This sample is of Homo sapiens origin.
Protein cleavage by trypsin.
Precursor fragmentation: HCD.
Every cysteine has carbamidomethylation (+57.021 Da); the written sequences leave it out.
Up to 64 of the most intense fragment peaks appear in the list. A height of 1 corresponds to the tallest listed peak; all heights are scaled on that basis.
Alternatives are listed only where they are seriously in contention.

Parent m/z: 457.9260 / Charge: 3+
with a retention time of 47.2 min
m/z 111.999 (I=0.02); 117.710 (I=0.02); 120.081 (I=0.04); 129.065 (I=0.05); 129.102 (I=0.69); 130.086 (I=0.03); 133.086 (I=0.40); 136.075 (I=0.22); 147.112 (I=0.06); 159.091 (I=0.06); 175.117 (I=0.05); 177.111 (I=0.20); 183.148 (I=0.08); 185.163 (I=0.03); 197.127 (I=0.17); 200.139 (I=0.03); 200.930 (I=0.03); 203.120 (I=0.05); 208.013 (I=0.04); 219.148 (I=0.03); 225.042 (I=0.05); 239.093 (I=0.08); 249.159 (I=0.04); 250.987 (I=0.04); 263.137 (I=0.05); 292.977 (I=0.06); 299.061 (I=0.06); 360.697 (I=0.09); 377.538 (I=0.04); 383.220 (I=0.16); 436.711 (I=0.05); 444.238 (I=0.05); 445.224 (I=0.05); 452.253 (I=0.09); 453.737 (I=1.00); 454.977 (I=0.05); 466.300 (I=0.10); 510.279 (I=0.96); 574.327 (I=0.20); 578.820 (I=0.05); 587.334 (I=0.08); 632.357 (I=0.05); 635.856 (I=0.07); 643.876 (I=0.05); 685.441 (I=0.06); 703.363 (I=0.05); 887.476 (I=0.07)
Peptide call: (pyro)-QIKIWFQNRR (0.98)
Mods: cyclisation to pyroglutamate on the N-terminus | Calculated mass: 1370.7571 Da | Residues the ladder does not order: Q1-I2, F6-R9
Fragment assignments:
m/z 111.999 (I=0.02) = unknown; 117.710 (I=0.02) = unknown; 120.081 (I=0.04) = F immonium; 129.065 (I=0.05) = unknown; 129.102 (I=0.69) = unknown; 130.086 (I=0.03) = unknown; 133.086 (I=0.40) = unknown; 136.075 (I=0.22) = unknown; 147.112 (I=0.06) = unknown; 159.091 (I=0.06) = W immonium; 175.117 (I=0.05) = y1; 177.111 (I=0.20) = b3^2; 183.148 (I=0.08) = unknown; 185.163 (I=0.03) = unknown; 197.127 (I=0.17) = a2; 200.139 (I=0.03) = unknown; 200.930 (I=0.03) = unknown; 203.120 (I=0.05) = unknown; 208.013 (I=0.04) = unknown; 219.148 (I=0.03) = unknown; 225.042 (I=0.05) = unknown; 239.093 (I=0.08) = unknown; 249.159 (I=0.04) = unknown; 250.987 (I=0.04) = unknown; 263.137 (I=0.05) = unknown; 292.977 (I=0.06) = unknown; 299.061 (I=0.06) = unknown; 360.697 (I=0.09) = y5^2; 377.538 (I=0.04) = unknown; 383.220 (I=0.16) = y8^3; 436.711 (I=0.05) = unknown; 444.238 (I=0.05) = unknown; 445.224 (I=0.05) = y6-NH3^2; 452.253 (I=0.09) = precursor-NH3^3; 453.737 (I=1.00) = y6^2; 454.977 (I=0.05) = unknown; 466.300 (I=0.10) = b4; 510.279 (I=0.96) = y7^2; 574.327 (I=0.20) = y8^2; 578.820 (I=0.05) = unknown; 587.334 (I=0.08) = unknown; 632.357 (I=0.05) = unknown; 635.856 (I=0.07) = unknown; 643.876 (I=0.05) = unknown; 685.441 (I=0.06) = unknown; 703.363 (I=0.05) = y5-NH3; 887.476 (I=0.07) = unknown